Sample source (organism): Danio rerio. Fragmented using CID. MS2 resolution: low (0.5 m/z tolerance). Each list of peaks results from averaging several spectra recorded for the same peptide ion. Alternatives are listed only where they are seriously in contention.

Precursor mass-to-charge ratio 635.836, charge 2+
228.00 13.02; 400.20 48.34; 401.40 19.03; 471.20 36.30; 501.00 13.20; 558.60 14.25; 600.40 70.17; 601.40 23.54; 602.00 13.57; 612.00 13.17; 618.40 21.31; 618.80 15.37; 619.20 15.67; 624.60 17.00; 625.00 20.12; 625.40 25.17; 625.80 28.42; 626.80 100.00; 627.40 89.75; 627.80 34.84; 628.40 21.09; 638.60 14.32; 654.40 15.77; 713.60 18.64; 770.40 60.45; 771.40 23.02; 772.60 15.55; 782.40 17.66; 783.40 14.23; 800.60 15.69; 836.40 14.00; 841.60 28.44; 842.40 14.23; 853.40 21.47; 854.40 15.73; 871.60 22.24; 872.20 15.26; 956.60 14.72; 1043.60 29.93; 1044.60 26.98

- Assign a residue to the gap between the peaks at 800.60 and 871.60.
  With a residue mass of 71.04, alanine (A) matches the gap of 71.00.

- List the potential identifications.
  LNSDAGLEAPGVK
Reliability: almost certain, 99%
Close rivals: n/a

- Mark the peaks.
  228.00 -> b(2); 400.20 -> y(4); 471.20 -> y(5); 600.40 -> y(6); 601.40 -> y(6) isotope; 626.80 -> precursor-H2O^2+; 654.40 -> b(7)-NH3; 713.60 -> y(7); 770.40 -> y(8); 771.40 -> y(8) isotope; 782.40 -> b(8)-H2O; 800.60 -> b(8); 841.60 -> y(9); 842.40 -> y(9) isotope; 853.40 -> b(9)-H2O; 871.60 -> b(9); 956.60 -> y(10); 1043.60 -> y(11)